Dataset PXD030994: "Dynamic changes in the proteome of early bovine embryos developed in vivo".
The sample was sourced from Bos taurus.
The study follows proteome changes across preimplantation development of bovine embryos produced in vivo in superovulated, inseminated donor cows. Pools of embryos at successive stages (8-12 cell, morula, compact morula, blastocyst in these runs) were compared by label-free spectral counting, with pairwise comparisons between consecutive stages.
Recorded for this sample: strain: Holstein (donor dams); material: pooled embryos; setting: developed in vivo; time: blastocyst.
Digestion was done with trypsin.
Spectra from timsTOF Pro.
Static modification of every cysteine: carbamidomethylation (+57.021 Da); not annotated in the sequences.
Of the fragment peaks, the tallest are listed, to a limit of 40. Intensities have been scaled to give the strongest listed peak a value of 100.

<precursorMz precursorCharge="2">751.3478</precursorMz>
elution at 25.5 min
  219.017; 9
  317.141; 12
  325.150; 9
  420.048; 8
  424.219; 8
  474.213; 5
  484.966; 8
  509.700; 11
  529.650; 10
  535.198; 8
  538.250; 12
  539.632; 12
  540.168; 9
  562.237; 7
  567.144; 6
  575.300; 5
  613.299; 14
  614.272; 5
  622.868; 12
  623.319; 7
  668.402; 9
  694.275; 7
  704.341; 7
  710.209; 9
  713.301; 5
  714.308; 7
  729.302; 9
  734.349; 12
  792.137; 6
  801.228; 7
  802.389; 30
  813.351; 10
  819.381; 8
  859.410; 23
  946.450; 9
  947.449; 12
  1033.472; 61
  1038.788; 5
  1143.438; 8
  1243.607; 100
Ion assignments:
m/z 538.250: b5-H2O
m/z 613.299: y13-H2O++
m/z 802.389: y8
m/z 859.410: y9
m/z 946.450: y10
m/z 1033.472: y11
m/z 1243.607: y13
Proposed peptide: EEPLSSGPEEAAASK
ID confidence: 90%
Mods: none; Formula: C62H100N16O27; Share of listed intensity explained: 48%; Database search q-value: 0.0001; Protein: Nucleolar protein 56 (NOP56, Q3SZ63); Residues: 565-579; Neutral mass: 1500.681 Da; Residues the ladder does not order: P3-L4, P8-K15